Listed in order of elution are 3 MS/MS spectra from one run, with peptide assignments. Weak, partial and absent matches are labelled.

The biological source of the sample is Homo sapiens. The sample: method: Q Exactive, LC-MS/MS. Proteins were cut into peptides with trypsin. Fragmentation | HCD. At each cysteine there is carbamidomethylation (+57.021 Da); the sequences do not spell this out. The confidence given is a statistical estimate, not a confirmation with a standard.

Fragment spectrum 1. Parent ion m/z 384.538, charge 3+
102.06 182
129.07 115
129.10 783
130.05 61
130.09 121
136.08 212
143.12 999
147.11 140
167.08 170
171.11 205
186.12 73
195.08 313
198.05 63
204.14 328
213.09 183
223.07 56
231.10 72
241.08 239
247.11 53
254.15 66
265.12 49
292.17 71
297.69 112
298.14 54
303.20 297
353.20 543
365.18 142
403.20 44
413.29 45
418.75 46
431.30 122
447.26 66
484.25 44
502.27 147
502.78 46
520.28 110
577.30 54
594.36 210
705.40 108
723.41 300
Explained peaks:
102.06  a1
129.10  y1-H2O
130.09  y1-NH3
136.08  imm(Y)
143.12  internal-GI-CO
147.11  y1
171.11  internal-GI
186.12  y2-H2O
204.14  y2
231.10  a2
241.08  b2-H2O
292.17  internal-YK
297.69  y5^2
303.20  y3
353.20  y6-H2O^2
413.29  y4-H2O
418.75  y7^2
431.30  y4
447.26  y8^2
502.78  y9-H2O^2
520.28  internal-EYKV
594.36  y5
705.40  y6-H2O
723.41  y6
Proposed sequence: EEGIEYKVGK (0.99)
PTMs: none
Molecular formula: C51H82N12O18

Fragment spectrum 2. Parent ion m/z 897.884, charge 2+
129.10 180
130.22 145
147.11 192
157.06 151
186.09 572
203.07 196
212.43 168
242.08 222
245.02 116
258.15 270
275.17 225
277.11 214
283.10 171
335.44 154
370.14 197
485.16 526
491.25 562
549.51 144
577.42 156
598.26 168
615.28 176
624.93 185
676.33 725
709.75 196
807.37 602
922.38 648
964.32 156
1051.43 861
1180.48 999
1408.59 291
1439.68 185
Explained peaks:
129.10  y1-H2O
147.11  y1
186.09  internal-GQ
203.07  b2
242.08  b3-H2O
258.15  y2-NH3
275.17  y2
370.14  b4-H2O
485.16  b5-NH3
491.25  y4
615.28  b6
676.33  y6
807.37  y7
922.38  y8
1051.43  y9
1180.48  y10
Proposed sequence: N[Deamidated]SGQNLEEDMGQSEQK (0.95)
PTMs: deamidation on N1
Molecular formula: C69H111N21O33S

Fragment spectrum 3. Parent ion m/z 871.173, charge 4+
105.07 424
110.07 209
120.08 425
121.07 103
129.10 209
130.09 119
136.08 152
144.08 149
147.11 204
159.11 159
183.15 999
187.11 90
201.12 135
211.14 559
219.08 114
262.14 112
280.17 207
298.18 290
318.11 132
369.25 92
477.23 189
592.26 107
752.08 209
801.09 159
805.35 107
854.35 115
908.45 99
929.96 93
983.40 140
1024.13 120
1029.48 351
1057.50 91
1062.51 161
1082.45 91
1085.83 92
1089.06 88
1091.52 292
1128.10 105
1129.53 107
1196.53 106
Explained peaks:
110.07  imm(H)
120.08  imm(F)
129.10  y1-H2O
130.09  y1-NH3
136.08  imm(Y)
147.11  y1
159.11  internal-SV-CO
183.15  a2
187.11  internal-SV
201.12  internal-LS
211.14  b2
262.14  y2
280.17  b3-H2O
298.18  b3
477.23  y4
592.26  y5
854.35  y7
983.40  y8
1062.51  b10
1196.53  y10
Proposed sequence: PLSVSYDQATSLRILNN[Deamidated]GHAFNVEFDDSQDK (0.70); or PLSVSYDQATSLRILN[Deamidated]NGHAFNVEFDDSQDK (0.10); or PLSVSYDQATSLRILNNGHAFN[Deamidated]VEFDDSQDK (0.05)
Positional isomers that this scan does not fully resolve.